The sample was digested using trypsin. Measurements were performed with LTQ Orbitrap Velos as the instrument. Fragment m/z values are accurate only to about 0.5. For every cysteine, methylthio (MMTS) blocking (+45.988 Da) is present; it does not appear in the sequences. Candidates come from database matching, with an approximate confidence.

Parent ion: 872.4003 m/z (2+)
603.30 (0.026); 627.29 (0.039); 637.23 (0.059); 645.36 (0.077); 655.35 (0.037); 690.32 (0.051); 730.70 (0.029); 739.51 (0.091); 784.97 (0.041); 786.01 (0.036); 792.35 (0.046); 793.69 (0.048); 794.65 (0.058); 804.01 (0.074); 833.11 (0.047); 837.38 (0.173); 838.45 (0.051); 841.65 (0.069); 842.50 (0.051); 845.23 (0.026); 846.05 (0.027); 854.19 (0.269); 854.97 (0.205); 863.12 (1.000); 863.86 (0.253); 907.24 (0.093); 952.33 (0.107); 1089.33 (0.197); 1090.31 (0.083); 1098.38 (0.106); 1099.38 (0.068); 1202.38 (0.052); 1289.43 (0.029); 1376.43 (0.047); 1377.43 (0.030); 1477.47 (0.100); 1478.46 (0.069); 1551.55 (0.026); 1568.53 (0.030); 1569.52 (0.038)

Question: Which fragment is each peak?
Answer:
- y6, 603.30
- y7 +S, 690.32
- y8 +F, 837.38
- y9 +D, 952.33
- y10 +H, 1089.33
- y11 +I, 1202.38
- y12 +S, 1289.43
- y12++, 645.36
- y13 +S, 1376.43
- y14 +T, 1477.47
- y14++, 739.51
- y15++ +E, 804.01
- b6, 655.35
- b7 +H, 792.35
- b8 +D, 907.24
- b15, 1569.52
- b6-H2O, 637.23
- b15-H2O, 1551.55
- a6, 627.29
- parent-H2O++, 863.12
- y8 isotope, 838.45
- y10 isotope, 1090.31
- y13 isotope, 1377.43
- y14 isotope, 1478.46

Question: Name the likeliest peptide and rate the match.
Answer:
- HETSSIHDFSSGVANR (90%)